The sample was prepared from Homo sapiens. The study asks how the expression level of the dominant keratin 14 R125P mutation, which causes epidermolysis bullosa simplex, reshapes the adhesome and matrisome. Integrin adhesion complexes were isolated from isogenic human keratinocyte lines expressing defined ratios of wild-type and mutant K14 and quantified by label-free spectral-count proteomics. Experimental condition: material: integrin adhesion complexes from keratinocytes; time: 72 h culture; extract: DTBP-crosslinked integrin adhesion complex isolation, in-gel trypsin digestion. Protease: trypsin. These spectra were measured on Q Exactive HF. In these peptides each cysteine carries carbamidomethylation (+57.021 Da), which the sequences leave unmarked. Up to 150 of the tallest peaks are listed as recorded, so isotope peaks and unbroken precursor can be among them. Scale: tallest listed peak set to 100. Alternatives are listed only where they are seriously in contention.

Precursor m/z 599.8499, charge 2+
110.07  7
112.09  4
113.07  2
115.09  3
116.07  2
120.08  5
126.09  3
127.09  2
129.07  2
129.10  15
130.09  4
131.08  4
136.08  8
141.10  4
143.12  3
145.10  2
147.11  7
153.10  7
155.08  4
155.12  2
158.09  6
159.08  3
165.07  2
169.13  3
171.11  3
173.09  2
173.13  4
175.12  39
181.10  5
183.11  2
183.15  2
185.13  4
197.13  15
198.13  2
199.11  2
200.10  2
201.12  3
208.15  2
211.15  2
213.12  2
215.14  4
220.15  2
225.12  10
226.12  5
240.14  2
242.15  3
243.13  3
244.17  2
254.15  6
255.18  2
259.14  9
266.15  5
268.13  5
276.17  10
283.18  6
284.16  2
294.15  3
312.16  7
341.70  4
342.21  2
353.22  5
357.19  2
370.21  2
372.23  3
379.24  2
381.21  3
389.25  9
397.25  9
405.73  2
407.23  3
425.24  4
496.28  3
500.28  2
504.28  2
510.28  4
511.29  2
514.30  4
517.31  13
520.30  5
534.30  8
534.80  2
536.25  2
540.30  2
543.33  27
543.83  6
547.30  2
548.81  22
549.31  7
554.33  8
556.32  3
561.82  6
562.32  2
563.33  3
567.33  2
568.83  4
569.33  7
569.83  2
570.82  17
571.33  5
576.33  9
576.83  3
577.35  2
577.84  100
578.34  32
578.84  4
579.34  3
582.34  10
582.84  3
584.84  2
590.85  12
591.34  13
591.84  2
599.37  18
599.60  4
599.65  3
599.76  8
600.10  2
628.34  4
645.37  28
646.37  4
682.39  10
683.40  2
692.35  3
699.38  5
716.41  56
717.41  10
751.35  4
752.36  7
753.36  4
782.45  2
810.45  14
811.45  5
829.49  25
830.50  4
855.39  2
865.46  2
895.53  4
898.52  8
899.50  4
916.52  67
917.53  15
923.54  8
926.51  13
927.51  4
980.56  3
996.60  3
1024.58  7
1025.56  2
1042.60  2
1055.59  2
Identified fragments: none
Ranking: no peptide assigned
Observed mass: 1197.685 Da